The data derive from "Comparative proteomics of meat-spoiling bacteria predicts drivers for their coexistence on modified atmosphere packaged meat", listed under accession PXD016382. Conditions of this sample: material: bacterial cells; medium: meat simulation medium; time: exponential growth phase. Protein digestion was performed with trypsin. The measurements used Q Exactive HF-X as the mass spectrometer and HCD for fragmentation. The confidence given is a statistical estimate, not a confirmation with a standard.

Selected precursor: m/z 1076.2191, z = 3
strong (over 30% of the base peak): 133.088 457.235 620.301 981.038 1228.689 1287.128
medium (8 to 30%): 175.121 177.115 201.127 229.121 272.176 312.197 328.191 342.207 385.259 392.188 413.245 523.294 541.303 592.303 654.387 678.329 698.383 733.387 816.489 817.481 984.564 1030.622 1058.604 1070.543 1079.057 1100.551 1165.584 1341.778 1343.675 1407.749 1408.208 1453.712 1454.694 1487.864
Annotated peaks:
* 175.12 = y1 +R
* 1165.58 = y19²⁺
* 1287.13 = y21²⁺ +GW
* 1343.68 = y22²⁺ +I
* 312.20 = b3 +TPL
* 413.25 = b4 +T
* 541.30 = b6 +GA
* 654.39 = b7 +I
* 523.29 = b6-H2O
* 1453.71 = b26-H2O²⁺
* 1070.54 = prec-NH3³⁺
First choice: TPLTGAIGWTELLNETELNSEQHEFIQR - 60%
Neutral mass: 3225.635 Da